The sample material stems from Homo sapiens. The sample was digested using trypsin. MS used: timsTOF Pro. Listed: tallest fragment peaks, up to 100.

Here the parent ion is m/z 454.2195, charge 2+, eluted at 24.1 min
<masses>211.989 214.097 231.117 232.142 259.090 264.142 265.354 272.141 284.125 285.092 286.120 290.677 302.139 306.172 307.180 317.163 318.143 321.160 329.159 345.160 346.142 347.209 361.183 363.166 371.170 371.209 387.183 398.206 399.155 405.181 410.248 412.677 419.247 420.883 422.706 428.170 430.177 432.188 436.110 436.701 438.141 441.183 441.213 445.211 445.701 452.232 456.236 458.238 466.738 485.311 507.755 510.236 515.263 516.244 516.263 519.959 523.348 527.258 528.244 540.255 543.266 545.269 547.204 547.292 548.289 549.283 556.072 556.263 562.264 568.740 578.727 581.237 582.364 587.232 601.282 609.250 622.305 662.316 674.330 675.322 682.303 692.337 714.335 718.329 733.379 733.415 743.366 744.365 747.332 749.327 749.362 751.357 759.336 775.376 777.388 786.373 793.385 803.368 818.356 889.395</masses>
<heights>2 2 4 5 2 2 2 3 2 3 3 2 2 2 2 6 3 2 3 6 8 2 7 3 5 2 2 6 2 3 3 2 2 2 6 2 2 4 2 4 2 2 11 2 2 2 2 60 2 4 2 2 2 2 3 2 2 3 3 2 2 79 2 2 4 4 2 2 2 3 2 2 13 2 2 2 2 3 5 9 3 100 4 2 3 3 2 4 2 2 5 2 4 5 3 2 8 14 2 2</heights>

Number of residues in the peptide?
The peptide is 8 residues long.

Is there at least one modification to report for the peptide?
Negative.

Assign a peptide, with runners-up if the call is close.
NTFSPEGR
Posterior probability: 0.99
Also possible: none in contention

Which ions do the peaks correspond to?
232.14 → y_2+
361.18 → y_3+
458.24 → y_4+
545.27 → y_5+
692.34 → y_6+
793.39 → y_7+
363.17 → b_3+
441.21 → y_4-NH3+
527.26 → y_5-H2O+
528.24 → y_5-NH3+
674.33 → y_6-H2O+
675.32 → y_6-NH3+
775.38 → y_7-H2O+
345.16 → b_3-H2O+
346.14 → b_3-NH3+
432.19 → b_4-H2O+
445.21 → precursor-H2O++
445.70 → precursor-NH3++
284.13 → PEG internal

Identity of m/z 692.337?
m/z 692.337 represents y_6+, namely the last 6 residues (FSPEGR), charge 1+.